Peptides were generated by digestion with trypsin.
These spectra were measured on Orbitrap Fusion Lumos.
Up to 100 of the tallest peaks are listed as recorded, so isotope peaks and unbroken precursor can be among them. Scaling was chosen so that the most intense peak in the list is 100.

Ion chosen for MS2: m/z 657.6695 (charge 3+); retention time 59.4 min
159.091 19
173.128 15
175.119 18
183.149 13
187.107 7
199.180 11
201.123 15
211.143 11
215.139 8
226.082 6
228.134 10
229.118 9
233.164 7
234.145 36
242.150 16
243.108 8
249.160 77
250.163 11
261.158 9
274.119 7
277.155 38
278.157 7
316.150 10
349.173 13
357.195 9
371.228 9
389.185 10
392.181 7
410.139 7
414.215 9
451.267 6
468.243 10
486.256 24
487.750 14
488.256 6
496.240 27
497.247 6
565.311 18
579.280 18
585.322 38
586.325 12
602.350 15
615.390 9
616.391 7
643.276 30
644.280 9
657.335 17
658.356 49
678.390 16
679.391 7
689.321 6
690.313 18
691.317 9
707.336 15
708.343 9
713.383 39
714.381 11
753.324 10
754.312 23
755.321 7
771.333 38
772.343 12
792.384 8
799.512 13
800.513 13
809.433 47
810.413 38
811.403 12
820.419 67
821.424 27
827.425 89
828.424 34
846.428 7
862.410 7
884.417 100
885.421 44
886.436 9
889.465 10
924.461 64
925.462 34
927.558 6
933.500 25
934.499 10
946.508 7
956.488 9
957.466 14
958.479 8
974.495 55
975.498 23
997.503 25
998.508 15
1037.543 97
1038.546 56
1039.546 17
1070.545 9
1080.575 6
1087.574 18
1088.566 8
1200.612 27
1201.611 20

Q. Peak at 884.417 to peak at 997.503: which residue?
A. With a residue mass of 113.084, leucine or isoleucine (L/I) matches the gap of 113.086.

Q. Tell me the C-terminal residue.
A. K, that is, lysine.

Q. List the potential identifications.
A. KLEDVQNFILQM[Oxidation]FDSK (prob. 99%)

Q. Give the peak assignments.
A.
228.134,internal-VQ
233.164,internal-FI-CO
234.145,y2
242.150,internal-LQ
243.108,internal-QN
261.158,internal-FI
349.173,y3
357.195,b6++
371.228,b3
389.185,internal-LQM[Oxidation]
410.139,internal-M[Oxidation]FD
414.215,b7++
468.243,b4-H2O
486.256,b4
487.750,b8++
488.256,b8++ M+1
496.240,y4
497.247,y4 M+1
579.280,y5-CH4SO
585.322,b5
586.325,b5 M+1
643.276,y5
644.280,y5 M+1
707.336,y6-CH4SO
708.343,y6-CH4SO M+1
713.383,b6
714.381,b6 M+1
753.324,y6-H2O
754.312,y6-NH3
755.321,y6-NH3 M+1
771.333,y6
772.343,y6 M+1
820.419,y7-CH4SO
821.424,y7-CH4SO M+1
827.425,b7
828.424,b7 M+1
884.417,y7
885.421,y7 M+1
933.500,y8-CH4SO
934.499,y8-CH4SO M+1
956.488,b8-H2O
957.466,b8-NH3
974.495,b8
975.498,b8 M+1
997.503,y8
998.508,y8 M+1
1070.545,b9-NH3
1080.575,y9-CH4SO
1087.574,b9